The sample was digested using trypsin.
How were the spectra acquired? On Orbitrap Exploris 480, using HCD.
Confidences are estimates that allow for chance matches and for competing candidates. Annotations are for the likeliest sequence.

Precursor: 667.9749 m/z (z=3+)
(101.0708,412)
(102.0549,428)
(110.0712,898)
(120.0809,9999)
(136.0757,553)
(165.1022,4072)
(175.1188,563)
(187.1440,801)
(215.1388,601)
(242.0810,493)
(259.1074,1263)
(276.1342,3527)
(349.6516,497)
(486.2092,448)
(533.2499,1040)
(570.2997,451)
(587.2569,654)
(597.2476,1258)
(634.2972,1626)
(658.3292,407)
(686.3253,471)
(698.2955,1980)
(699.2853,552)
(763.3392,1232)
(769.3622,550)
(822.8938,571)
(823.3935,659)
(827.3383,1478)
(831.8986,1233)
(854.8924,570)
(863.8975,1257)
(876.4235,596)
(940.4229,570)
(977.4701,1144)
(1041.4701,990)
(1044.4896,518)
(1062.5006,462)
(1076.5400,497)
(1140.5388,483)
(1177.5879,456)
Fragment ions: imm(Q) = 101.0708, imm(E) = 102.0549, imm(H) = 110.0712, imm(F) = 120.0809, imm(Y) = 136.0757, y1 = 175.1188, internal TL-CO = 187.1440, internal TL = 215.1388, b2-NH3 = 259.1074, b2 = 276.1342, y6++ = 349.6516, internal YGQH = 486.2092, y5-CH4SO = 533.2499, y5 = 597.2476, y6-CH4SO = 634.2972, y6 = 698.2955, y7-CH4SO = 763.3392, y7 = 827.3383, y15-CH4SO++ = 831.8986, y15-H2O++ = 854.8924, y15++ = 863.8975, y8-CH4SO = 876.4235, y8 = 940.4229, y9-CH4SO = 977.4701, y9 = 1041.4701, b9-H2O = 1044.4896, b9 = 1062.5006, y10-CH4SO = 1076.5400, y10 = 1140.5388, y11-CH4SO = 1177.5879
Peptide candidates:
- FQYGQHTVTLETGM[Oxidation]M[Oxidation]AR	0.99
Matched intensity: 81%
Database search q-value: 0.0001